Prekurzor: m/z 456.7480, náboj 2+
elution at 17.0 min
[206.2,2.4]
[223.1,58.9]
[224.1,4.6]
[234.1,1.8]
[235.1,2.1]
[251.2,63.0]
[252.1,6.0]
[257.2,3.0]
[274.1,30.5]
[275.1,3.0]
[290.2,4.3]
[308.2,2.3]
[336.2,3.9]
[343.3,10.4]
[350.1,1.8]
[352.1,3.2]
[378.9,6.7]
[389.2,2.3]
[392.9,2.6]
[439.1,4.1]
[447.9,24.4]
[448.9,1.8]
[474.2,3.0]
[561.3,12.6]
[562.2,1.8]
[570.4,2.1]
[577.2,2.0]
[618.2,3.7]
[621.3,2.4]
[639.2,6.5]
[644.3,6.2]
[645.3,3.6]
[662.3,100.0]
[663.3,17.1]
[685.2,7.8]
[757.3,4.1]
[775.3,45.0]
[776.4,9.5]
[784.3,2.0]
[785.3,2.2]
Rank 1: HLTSAEVR (prob. 0.99)
Mods: none
Molecular formula: C38H65N13O13
Intensity explained: 82%
Bond coverage: 5 of 7
Protein: Alanine--tRNA ligase (alaS, O34526)
Taxon: Bacillus subtilis
What each peak is: 274.1 y2 | 474.2 y4 | 561.3 y5 | 662.3 y6 | 775.3 y7 | 251.2 b2 | 352.1 b3 | 439.1 b4 | 639.2 b6 | 257.2 y2-NH3 | 644.3 y6-H2O | 621.3 b6-H2O | 223.1 a2 | 447.9 parent-H2O^2+ | 562.2 y5 M+1 | 663.3 y6 M+1 | 776.4 y7 M+1

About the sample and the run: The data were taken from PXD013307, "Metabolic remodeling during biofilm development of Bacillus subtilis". organism=Bacillus subtilis subsp. subtilis NCIB 3610 = ATCC 6051 = DSM 10. The sample: strain: NCIB 3610; material: pellicle biofilm cells; time: 32 h. The proteins underwent trypsin digestion. Fragmentation used: HCD. Expect fragment mass errors of up to 0.5 m/z.